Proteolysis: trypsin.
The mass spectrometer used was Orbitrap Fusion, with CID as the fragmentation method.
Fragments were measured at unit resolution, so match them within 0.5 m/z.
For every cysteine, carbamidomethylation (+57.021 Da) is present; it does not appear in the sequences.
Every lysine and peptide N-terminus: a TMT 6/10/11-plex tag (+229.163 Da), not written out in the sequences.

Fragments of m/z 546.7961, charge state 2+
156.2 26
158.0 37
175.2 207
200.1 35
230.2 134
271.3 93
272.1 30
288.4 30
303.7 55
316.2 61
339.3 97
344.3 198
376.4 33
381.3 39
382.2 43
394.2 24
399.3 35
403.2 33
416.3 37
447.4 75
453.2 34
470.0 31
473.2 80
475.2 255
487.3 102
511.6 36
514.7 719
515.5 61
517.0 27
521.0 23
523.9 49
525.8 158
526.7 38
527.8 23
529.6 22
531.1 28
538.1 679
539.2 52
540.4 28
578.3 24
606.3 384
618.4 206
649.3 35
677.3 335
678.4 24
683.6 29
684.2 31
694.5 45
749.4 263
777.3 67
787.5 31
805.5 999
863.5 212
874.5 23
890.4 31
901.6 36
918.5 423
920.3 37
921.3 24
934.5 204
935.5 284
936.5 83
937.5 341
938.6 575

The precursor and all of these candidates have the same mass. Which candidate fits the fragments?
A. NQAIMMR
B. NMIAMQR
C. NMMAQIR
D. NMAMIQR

C fits best. Matches among the b and y ions: 5 for A, 6 for B, 12 for C and 8 for D.

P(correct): 99%
What each peak is: 175.2 (y1) | 288.4 (y2) | 416.3 (y3) | 487.3 (y4) | 618.4 (y5) | 749.4 (y6) | 344.3 (b1) | 475.2 (b2) | 606.3 (b3) | 677.3 (b4) | 805.5 (b5) | 918.5 (b6) | 271.3 (y2-NH3) | 399.3 (y3-NH3) | 787.5 (b5-H2O) | 901.6 (b6-NH3) | 316.2 (a1) | 578.3 (a3) | 649.3 (a4) | 538.1 (prec-H2O++) | 678.4 (b4 M+1)